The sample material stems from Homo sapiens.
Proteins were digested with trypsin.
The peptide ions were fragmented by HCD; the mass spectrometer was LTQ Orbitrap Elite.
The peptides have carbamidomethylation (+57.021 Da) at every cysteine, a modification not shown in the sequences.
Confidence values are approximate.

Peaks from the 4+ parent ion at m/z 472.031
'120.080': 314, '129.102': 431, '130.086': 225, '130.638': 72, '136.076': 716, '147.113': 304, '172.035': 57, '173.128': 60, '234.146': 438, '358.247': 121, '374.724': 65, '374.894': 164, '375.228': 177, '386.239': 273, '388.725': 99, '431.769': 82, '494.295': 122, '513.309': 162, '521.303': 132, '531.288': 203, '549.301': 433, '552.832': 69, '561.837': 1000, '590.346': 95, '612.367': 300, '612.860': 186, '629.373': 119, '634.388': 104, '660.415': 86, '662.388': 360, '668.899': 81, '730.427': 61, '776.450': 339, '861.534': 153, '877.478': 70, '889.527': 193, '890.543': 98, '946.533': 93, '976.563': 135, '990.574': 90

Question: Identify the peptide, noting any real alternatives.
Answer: KGTVYLTPYRVIFLSK (prob. 99%)

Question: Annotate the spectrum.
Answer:
| m/z | ion |
|---|---|
| 120.080 | immonium F |
| 129.102 | y(1)-H2O |
| 130.086 | y(1)-NH3 |
| 136.076 | immonium Y |
| 147.113 | y(1) |
| 234.146 | y(2) |
| 358.247 | a(4) |
| 374.894 | y(9)+++ |
| 375.228 | y(9)+++ isotope |
| 386.239 | b(4) |
| 494.295 | y(4) |
| 513.309 | y(8)++ |
| 531.288 | b(5)-H2O |
| 549.301 | b(5) |
| 552.832 | y(9)-H2O++ |
| 561.837 | y(9)++ |
| 590.346 | y(5)-NH3 |
| 612.367 | y(10)++ |
| 629.373 | int PYRVI |
| 634.388 | a(6) |
| 662.388 | b(6) |
| 668.899 | y(11)++ |
| 776.450 | int PYRVIF |